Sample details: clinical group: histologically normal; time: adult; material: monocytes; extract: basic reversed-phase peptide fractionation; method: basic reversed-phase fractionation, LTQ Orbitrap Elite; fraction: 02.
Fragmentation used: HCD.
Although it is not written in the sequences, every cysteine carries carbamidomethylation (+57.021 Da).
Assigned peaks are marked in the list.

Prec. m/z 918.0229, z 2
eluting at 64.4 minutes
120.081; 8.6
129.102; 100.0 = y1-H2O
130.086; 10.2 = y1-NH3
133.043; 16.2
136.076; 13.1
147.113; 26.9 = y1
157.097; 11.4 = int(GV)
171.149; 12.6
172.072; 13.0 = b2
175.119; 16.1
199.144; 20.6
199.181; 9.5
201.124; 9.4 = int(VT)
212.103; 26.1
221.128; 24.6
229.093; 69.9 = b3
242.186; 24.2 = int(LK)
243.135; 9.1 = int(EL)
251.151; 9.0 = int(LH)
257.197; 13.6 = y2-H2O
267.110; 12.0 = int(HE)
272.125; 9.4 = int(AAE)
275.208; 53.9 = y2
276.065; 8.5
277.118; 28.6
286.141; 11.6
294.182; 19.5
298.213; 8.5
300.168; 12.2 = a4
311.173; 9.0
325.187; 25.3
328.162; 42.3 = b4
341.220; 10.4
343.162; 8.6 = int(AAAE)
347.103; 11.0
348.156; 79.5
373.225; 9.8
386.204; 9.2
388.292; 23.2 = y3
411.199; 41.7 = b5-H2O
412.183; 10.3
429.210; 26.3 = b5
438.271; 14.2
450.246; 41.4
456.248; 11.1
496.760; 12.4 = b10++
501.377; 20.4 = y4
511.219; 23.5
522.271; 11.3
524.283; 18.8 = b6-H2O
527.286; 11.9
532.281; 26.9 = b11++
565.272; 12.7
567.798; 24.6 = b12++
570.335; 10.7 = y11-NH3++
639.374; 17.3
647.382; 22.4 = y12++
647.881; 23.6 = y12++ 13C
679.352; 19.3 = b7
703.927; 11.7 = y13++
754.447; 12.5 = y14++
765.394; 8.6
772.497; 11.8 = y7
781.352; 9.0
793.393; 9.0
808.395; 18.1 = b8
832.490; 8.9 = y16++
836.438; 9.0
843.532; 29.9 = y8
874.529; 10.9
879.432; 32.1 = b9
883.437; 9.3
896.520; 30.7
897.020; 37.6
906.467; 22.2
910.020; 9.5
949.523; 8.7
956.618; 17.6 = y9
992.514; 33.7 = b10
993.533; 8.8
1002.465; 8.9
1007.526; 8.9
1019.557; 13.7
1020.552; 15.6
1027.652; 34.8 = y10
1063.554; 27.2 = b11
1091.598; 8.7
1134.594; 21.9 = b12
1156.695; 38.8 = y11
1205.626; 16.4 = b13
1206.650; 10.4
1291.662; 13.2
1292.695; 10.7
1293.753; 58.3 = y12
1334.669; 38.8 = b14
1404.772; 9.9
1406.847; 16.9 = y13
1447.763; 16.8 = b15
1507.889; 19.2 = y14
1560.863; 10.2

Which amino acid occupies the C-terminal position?
It is lysine (K).

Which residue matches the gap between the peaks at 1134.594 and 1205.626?
Difference 71.032, in line with alanine (A) (residue mass 71.037).

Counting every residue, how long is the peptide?
A total of 18 residues.

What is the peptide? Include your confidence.
[Carbamyl]-GAGVTLHEALAAAELLKK
Probability: 99%

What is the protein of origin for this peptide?
Transketolase (TKT, P29401), residues 507 to 524.

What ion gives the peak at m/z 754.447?
The m/z 754.447 peak is y14++, meaning the last 14 residues (TLHEALAAAELLKK), charge 2+.

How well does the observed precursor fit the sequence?
Compared with the calculated m/z (918.0229), the error amounts to 0.0 ppm.

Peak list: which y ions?
y1, y2, y3, y4, y7, y8, y9, y10, y11, y12, y13, y14 and y16.